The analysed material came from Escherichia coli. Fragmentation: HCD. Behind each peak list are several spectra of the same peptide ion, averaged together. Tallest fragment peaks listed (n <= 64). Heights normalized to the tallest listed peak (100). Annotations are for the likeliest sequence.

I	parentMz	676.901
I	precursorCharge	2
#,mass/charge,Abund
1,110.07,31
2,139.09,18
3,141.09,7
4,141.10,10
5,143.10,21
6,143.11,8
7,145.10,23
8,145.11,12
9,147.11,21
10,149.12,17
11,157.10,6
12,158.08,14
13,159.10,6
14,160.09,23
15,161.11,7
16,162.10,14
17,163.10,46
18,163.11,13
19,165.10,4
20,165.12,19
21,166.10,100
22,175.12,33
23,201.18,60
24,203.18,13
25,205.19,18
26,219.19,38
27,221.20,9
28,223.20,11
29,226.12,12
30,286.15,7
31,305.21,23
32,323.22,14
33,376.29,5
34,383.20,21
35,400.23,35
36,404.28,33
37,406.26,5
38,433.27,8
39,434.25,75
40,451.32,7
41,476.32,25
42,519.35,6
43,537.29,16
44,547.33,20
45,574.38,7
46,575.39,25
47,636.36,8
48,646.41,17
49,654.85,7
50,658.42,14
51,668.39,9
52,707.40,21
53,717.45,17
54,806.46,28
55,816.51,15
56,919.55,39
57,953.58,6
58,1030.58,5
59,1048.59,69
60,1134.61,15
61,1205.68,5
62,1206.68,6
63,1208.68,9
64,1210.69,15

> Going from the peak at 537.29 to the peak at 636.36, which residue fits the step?
The gap is 99.07, which matches valine (V), residue mass 99.07.

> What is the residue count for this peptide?
Number of residues: 9.

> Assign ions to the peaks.
110.07 = H immonium, 175.12 = y1, 286.15 = y2-NH3, 305.21 = whole tag, 383.20 = y3-NH3, 400.23 = y3, 406.26 = a1, 434.25 = b1, 519.35 = a2, 537.29 = y4, 547.33 = b2, 636.36 = y5, 646.41 = b3, 668.39 = precursor-NH3(2+), 707.40 = y6, 717.45 = b4, 806.46 = y7, 816.51 = b5, 919.55 = y8, 953.58 = b6

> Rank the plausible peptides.
1. [+304.2054]-EIVAVHPQR - almost certain

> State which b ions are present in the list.
b1, b2, b3, b4, b5 and b6.